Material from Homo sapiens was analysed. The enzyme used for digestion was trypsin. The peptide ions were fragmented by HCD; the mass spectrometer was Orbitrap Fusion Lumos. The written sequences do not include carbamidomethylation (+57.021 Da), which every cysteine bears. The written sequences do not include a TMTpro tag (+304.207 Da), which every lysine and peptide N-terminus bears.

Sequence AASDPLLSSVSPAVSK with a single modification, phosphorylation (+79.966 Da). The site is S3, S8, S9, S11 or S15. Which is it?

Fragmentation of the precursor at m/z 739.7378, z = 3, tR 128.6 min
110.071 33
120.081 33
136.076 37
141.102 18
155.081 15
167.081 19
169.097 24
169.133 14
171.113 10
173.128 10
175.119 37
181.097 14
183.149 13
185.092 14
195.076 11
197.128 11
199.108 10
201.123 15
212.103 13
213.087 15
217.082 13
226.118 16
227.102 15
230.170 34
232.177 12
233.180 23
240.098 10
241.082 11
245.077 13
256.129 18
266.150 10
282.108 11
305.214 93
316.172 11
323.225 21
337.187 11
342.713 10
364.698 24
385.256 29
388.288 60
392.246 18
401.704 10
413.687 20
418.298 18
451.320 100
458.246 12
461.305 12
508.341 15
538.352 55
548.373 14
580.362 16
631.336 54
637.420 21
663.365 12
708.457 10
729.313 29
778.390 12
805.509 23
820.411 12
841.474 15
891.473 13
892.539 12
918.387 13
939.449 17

The site is S3, and the peptide is written AAS(ph)DPLLSSVSPAVSK. What is seen for b4 at 729.313 and b6 at 939.449 fits S3 and does not fit S8. The signal assigned to b4 at 729.313 and b6 at 939.449 is compatible with S3 and not with S9. Supporting ion data: b4 at 729.313, y6 at 892.539 and b6 at 939.449. Fit: S3, not S11.

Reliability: 99%
Matched peaks:
451.320  y1
538.352  y2
637.420  y3
708.457  y4
805.509  y5
892.539  y6
729.313  b4
939.449  b6
631.336  b4-H3PO4
841.474  b6-H3PO4
256.129  int(SPA)
305.214  cleaved tag